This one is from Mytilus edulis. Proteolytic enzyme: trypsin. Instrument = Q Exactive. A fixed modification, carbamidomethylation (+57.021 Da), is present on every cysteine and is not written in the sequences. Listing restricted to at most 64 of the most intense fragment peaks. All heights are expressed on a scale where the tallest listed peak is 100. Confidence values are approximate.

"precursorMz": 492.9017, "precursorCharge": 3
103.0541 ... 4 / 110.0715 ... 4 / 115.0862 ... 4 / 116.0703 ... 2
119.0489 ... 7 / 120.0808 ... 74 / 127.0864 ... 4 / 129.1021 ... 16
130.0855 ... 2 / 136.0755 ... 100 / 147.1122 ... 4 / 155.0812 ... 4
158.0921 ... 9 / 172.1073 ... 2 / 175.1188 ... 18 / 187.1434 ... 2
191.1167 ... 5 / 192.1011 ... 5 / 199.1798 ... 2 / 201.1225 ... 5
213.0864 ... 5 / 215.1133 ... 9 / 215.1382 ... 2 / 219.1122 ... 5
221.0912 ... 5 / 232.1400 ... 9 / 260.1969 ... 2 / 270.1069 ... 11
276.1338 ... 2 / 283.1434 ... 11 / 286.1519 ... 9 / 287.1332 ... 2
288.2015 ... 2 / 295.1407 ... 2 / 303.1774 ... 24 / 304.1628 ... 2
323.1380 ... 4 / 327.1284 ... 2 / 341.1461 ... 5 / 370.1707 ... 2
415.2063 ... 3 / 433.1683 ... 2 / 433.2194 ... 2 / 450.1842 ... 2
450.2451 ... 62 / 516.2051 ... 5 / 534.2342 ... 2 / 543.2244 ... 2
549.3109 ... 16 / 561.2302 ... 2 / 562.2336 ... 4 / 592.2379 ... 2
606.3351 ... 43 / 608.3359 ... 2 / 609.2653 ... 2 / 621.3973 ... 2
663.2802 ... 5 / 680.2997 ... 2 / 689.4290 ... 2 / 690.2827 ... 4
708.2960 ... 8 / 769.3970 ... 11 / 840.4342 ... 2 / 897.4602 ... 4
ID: FYGPDGAYGVFAGR [0.99]
Calculated monoisotopic mass: 1475.6834 Da
Error: -0.1 ppm
Explained intensity: 82%
Bond coverage: 9 of 13
Residues whose order the peaks leave open: F1-D5
Marked peaks: imm. F (120.0808) | GP-CO internal (127.0864) | imm. Y (136.0755) | GP internal (155.0812) | y(1)-NH3 (158.0921) | y(1) (175.1188) | FA-CO internal (191.1167) | PD internal (213.0864) | y(2)-NH3 (215.1133) | FA internal (219.1122) | YG internal (221.0912) | y(2) (232.1400) | GPD internal (270.1069) | FAG internal (276.1338) | a(2) (283.1434) | y(3)-NH3 (286.1519) | y(3) (303.1774) | GVF internal (304.1628) | GPDG internal (327.1284) | PDGA internal (341.1461) | YGPD internal (433.1683) | y(4)-NH3 (433.2194) | y(4) (450.2451) | y(5) (549.3109) | PDGAYG internal (561.2302) | b(5)-H2O (562.2336) | y(6) (606.3351) | a(7) (680.2997) | b(7)-H2O (690.2827) | b(7) (708.2960) | y(7) (769.3970) | y(8) (840.4342) | y(9) (897.4602)